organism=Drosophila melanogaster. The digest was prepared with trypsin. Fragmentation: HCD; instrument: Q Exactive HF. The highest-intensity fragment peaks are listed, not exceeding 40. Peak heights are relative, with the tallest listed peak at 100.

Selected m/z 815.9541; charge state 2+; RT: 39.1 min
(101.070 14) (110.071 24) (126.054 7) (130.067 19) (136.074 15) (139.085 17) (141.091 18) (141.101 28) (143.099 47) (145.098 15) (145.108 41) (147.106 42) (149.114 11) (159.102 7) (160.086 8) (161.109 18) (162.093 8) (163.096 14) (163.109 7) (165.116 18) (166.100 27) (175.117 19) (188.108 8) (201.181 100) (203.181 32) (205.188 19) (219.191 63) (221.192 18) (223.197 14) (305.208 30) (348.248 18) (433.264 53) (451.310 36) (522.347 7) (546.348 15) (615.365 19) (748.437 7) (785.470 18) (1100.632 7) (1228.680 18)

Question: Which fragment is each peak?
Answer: {"Imm-Q": 101.070, "intact tag": 305.208, "b1+": 433.264, "y1+": 451.310, "y2+": 522.347, "b2+": 546.348, "b3-H3PO4+": 615.365, "y4+": 748.437, "b5-H3PO4+": 785.470, "y8-H3PO4+": 1100.632}

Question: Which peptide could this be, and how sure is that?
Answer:
1) (+304.21)-QIS(+79.97)LGPEAK(+304.21), confident

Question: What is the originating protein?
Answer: GEO09167p1 (Nph, Q9VAC4), residues 40 to 48.

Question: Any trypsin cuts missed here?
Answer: No missed cleavages.